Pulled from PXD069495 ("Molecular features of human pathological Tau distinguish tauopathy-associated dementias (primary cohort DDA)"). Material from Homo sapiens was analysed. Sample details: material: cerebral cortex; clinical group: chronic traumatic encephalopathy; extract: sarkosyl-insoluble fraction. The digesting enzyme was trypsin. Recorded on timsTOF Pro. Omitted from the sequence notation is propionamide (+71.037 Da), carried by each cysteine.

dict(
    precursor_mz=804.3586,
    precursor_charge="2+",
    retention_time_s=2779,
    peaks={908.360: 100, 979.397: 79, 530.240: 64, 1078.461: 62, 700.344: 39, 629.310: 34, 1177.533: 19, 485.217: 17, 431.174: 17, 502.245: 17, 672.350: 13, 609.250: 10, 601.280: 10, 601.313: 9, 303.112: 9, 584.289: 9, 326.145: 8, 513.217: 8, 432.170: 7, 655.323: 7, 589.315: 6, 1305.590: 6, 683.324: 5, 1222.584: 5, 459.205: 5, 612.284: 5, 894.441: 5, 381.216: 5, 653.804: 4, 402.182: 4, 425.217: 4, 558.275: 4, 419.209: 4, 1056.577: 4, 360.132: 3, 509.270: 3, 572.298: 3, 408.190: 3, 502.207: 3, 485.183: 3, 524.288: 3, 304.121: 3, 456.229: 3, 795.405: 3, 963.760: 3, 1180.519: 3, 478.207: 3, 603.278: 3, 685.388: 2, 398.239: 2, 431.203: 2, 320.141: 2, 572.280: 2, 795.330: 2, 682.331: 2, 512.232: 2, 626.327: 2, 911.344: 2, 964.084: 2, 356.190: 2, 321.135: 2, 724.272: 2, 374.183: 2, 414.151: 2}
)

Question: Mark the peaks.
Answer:
* 303.112 = b3
* 360.132 = internal-GCQ
* 398.239 = internal-QVVA
* 402.182 = internal-CQV
* 431.174 = b4
* 459.205 = internal-GCQV
* 478.207 = y4
* 502.245 = a5
* 512.232 = b5-18
* 513.217 = b5-17
* 530.240 = b5
* 601.313 = a6
* 609.250 = y5
* 612.284 = b6-17
* 629.310 = b6
* 672.350 = a7
* 682.331 = b7-18
* 683.324 = b7-17
* 700.344 = b7
* 724.272 = y6
* 908.360 = y8
* 979.397 = y9
* 1078.461 = y10
* 1177.533 = y11
* 1305.590 = y12

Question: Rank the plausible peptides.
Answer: {"AGCQVVAPSDMMDGR": 0.99}